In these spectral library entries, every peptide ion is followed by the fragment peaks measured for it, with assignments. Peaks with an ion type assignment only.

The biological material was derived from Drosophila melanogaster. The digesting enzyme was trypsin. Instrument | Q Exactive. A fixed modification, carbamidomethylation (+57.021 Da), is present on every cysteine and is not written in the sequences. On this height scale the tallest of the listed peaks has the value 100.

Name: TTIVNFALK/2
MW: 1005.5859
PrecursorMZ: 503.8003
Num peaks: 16
120.081 60 Imm-F
129.102 22 y1-H2O
130.086 83 y1-NH3
147.112 14 y1
175.108 60 a2
185.092 26 b2-H2O
203.103 41 b2
260.197 10 y2
298.173 13 b3-H2O
331.233 7 y3
333.156 10 int(NFA)
432.224 10 int(VNFA)
478.299 7 y4
592.341 37 y5
691.411 100 y6
804.497 41 y7
How sure: very high, 99%

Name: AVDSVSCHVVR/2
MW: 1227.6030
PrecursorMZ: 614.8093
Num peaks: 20
110.072 1 Imm-H
143.118 66 a2
159.113 1 int(SV-CO)
171.113 27 b2
175.119 19 y1
187.108 3 int(SV)
203.066 7 int(DS)
215.103 2 int(VD)
274.187 8 y2
286.140 11 b3
355.161 15 b4-H2O
373.172 10 b4
373.255 2 y3
510.312 12 y4
529.755 12 y9++
670.341 12 y5
757.376 100 y6
856.451 15 y7
943.479 48 y8
1058.505 59 y9
How sure: very high, 99%